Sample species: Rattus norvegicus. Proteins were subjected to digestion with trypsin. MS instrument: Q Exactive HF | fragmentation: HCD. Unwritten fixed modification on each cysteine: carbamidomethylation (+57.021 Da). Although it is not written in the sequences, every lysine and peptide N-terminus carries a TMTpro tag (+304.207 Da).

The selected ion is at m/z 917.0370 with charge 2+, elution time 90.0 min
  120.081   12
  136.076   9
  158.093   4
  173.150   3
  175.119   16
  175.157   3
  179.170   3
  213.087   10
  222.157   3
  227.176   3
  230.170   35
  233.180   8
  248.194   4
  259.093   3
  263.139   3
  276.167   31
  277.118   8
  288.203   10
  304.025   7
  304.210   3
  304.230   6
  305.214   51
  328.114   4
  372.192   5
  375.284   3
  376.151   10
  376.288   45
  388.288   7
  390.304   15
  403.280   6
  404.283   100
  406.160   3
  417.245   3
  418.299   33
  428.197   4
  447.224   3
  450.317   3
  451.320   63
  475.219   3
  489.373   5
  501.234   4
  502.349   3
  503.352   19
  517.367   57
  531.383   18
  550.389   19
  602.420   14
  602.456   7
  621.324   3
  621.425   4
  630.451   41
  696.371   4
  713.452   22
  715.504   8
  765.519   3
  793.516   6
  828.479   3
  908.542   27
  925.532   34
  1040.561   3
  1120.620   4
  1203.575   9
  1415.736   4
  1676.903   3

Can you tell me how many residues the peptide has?
10 amino acid residues.

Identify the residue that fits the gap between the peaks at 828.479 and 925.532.
Gap: 97.053 | Match: proline (P) | Residue mass: 97.053

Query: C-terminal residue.
That is lysine (K).

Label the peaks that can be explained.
{"y1": 451.320, "y2": 550.389, "y3": 713.452, "y4": 828.479, "y5": 925.532, "y6": 1040.561, "b1": 404.283, "b2": 517.367, "b3": 630.451, "b4": 793.516, "b5": 908.542, "b7": 1120.620, "a1": 376.288, "a2": 489.373, "a3": 602.456, "a4": 765.519, "internal DP": 213.087, "internal LL": 227.176, "internal YV": 263.139, "internal DPD": 328.114, "internal YDP": 376.151, "internal PDYV": 475.219, "immonium Y": 136.076, "tag ion": 305.214}

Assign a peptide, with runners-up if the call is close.
#1 VLLYDPDYVK | 99%

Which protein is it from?
Cytochrome P450 4A2 (Cyp4a2, P20816), residues 94 to 103; it is shared, with other genes numbering 3.